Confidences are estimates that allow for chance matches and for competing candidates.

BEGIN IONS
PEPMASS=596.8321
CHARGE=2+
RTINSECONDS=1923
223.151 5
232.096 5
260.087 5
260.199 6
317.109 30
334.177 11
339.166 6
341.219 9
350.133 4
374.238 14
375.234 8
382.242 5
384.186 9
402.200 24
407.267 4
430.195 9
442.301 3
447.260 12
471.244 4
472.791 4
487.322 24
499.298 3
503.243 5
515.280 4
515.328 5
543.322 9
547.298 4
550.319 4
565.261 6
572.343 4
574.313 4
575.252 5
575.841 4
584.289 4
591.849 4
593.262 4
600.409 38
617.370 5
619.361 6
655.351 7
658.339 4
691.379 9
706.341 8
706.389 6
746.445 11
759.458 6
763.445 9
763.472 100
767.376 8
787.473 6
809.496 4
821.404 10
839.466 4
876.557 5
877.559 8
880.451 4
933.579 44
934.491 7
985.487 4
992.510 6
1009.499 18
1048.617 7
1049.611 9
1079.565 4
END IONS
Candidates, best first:
1) [Carbamidomethyl]-SDGIYIINLK: likely, 80%
2) SD[Carbamidomethyl]GIYIINLK: unlikely, 10%
3) anything else: unlikely, 10%
Too few site-determining ions to place the modification firmly.
Species: Mus musculus
Labelled peaks, assuming the first: 232.10 (a2) | 260.09 (b2) | 260.20 (y2) | 317.11 (b3) | 334.18 (int(GIY)) | 341.22 (int(IIN)) | 374.24 (y3) | 382.24 (y6++) | 402.20 (a4) | 430.20 (b4) | 447.26 (int(GIYI)) | 487.32 (y4) | 565.26 (a5) | 575.25 (b5-H2O) | 593.26 (b5) | 600.41 (y5) | 706.34 (b6) | 746.45 (y6-NH3) | 763.47 (y6) | 876.56 (y7) | 933.58 (y8) | 1048.62 (y9) | 1049.61 (y9 isotope)

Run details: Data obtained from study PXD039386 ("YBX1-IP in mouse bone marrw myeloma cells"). Organism of origin: Mus musculus. The sample: material: bone marrow myeloma cells; treatment: immunoprecipitation with anti-YBX1 antibody; extract: YBX1 immunoprecipitate, in-gel trypsin digest. Protease used: trypsin. Run on Q Exactive HF, fragmented with CID.